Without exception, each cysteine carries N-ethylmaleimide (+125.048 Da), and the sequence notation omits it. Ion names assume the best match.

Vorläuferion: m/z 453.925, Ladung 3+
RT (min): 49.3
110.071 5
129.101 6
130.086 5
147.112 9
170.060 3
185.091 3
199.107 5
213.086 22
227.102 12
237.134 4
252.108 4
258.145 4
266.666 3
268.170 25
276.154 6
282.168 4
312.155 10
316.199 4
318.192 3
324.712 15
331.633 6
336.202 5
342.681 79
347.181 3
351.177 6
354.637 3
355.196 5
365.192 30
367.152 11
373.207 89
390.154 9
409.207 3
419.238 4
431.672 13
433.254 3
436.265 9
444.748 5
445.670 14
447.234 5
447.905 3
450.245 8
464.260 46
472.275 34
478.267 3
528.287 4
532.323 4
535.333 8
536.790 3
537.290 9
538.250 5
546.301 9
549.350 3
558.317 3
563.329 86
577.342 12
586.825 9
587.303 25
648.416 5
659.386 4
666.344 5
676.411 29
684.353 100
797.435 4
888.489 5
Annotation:
| m/z | ion |
|---|---|
| 147.112 | y1 +K |
| 276.154 | y2 +E |
| 373.207 | y3 +P |
| 472.275 | y4 +V |
| 587.303 | y5 +D |
| 684.353 | y6 +P |
| 342.681 | y6 2+ |
| 797.435 | y7 +L |
| 365.192 | b3 +LNH |
| 464.260 | b4 +V |
| 563.329 | b5 +V |
| 282.168 | b5 2+ |
| 676.411 | b6 +L |
| 888.489 | b8 +PD |
| 444.748 | b8 2+ |
| 129.101 | y1-H2O |
| 130.086 | y1-NH3 |
| 258.145 | y2-H2O |
| 355.196 | y3-H2O |
| 666.344 | y6-H2O |
| 347.181 | b3-H2O |
| 447.234 | b4-NH3 |
| 546.301 | b5-NH3 |
| 659.386 | b6-NH3 |
| 436.265 | a4 |
| 535.333 | a5 |
| 648.416 | a6 |
| 185.091 | internal PD-CO |
| 199.107 | internal PE-CO |
| 213.086 | internal PD |
| 227.102 | internal PE |
| 237.134 | internal HV |
| 252.108 | internal NH |
| 312.155 | internal PDV |
| 336.202 | internal HVV |
| 351.177 | internal NHV |
| 409.207 | internal PDVP |
| 450.245 | internal NHVV |
| 538.250 | internal PDVPE |
| 110.071 | Imm-H |
Ranking:
  LNHVVLPDVPEK - firm, 99%
Molecular formula: C62H102N16O18
Calculated monoisotopic mass: 1358.7558 Da
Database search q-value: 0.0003
Neutral mass: 1358.753 Da

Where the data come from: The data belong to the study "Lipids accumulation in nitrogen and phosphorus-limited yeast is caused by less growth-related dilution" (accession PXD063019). Organisms in this study: Yarrowia lipolytica and Rhodotorula toruloides. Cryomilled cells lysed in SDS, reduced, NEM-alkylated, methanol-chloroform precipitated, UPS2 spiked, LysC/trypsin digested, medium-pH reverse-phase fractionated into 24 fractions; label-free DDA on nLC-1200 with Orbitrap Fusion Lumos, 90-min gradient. Experimental condition: strain: IFO0880; material: cells; method: label-free data-dependent acquisition, Orbitrap Fusion Lumos. Digested with trypsin. Fragmentation: HCD.